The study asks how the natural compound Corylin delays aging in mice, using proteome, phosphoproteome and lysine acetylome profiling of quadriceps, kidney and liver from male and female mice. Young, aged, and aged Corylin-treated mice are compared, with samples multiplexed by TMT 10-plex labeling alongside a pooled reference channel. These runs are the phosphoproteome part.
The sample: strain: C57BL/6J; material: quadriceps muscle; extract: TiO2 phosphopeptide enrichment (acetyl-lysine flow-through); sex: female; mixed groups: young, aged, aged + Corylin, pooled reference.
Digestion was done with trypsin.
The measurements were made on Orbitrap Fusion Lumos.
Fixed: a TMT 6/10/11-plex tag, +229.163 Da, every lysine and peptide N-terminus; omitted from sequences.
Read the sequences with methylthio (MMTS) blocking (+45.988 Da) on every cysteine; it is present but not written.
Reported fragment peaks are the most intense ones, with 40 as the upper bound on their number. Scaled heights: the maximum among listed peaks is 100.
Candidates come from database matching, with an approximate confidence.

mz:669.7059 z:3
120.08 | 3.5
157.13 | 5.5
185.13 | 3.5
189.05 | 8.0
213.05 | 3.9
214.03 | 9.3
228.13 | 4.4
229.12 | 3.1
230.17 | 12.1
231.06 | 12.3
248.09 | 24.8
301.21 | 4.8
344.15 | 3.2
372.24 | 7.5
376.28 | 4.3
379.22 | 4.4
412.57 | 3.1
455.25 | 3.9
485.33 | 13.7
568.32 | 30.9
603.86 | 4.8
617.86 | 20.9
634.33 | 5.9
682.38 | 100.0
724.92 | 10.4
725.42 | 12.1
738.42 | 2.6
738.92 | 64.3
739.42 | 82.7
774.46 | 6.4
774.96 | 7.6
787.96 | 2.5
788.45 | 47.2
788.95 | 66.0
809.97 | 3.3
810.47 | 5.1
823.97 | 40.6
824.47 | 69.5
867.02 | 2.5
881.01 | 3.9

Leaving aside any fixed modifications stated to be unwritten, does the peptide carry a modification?
Nope.

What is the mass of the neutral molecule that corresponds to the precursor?
Neutral mass: 2006.096 Da; formula: (m/z − 1.00728) × 3.

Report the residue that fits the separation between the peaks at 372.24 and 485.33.
Observed difference: 113.09. Matching residue: leucine or isoleucine (L/I). Residue mass: 113.08.

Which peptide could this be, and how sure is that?
AAICSGKVEIVAIND
Estimated probability: 99%

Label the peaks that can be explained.
int(AI-CO): 157.13
int(AI): 185.13
int(IN): 228.13
int(VE): 229.12
whole tag: 230.17
y2-NH3: 231.06
y2: 248.09
b1: 301.21
y3-NH3: 344.15
b2: 372.24
b3: 485.33
b7^2: 568.32
b8^2: 617.86
b4: 634.33
b9^2: 682.38
b10^2: 738.92
b10^2 M+1: 739.42
b11^2: 788.45
b11^2 M+1: 788.95
b12^2: 823.97
b12^2 M+1: 824.47

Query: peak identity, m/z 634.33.
What appears at m/z 634.33 is b4, namely the first 4 residues (AAIC), charge 1+.

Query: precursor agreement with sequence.
m/z (calc) = 669.7055; error = +0.6 ppm.

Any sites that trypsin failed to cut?
The number of missed sites is 1: after K7.

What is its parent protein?
Glyceraldehyde-3-phosphate dehydrogenase (Gapdh, P16858), residues 19 to 33 (not unique: other genes encoding it, 1).